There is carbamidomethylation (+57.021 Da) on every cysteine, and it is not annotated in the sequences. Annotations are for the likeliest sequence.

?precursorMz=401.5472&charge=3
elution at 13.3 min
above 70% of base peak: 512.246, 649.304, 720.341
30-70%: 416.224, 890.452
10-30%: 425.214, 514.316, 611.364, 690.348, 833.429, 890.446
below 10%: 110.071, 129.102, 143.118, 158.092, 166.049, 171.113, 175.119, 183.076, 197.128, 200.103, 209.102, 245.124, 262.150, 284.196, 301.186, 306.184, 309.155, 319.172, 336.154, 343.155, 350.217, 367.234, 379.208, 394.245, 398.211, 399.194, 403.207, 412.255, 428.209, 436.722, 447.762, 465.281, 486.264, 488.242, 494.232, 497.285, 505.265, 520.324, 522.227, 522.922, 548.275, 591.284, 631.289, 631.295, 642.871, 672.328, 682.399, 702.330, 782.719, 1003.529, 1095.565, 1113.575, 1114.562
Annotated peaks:
  175.119 y1
  262.150 y2
  425.214 y3
  512.246 y4
  649.304 y5
  720.341 y6
  833.429 y7
  890.446 y8
  1003.529 y9
  200.103 b2
  158.092 y1-NH3
  245.124 y2-NH3
  494.232 y4-H2O
  631.295 y5-H2O
  702.330 y6-H2O
  436.722 y8-H2O²⁺
  1113.575 y10-H2O
  1114.562 y10-NH3
  183.076 b2-NH3
  465.281 b5-H2O
  143.118 LG-CO internal
  171.113 LG internal
  209.102 AH internal
  284.196 LGL internal
  379.208 GLAH internal
  412.255 QLGL internal
  110.071 immonium H
Candidates, best first:
* AQLGLAHSYSR 99%
Elemental formula: C52H83N17O16; Calculated monoisotopic mass: 1201.6204 Da; Error: -0.5 ppm; Explained intensity: 67%; Bond coverage: 9 of 10; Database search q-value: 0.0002; Protein: Nucleolar protein 56 (CHLRE_12g525200v5, A0A2K3D4E7); Position in protein: 146-156; Protein's organism: Chlamydomonas reinhardtii; Observed mass: 1201.620 Da

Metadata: The sample derives from Chlamydomonas reinhardtii. Conditions of this sample: material: cells, membrane-enriched pellet; treatment: UV-B; time: 16 h; medium: High Salt Medium. The protein sample was treated with trypsin for digestion. MS used: Q Exactive HF.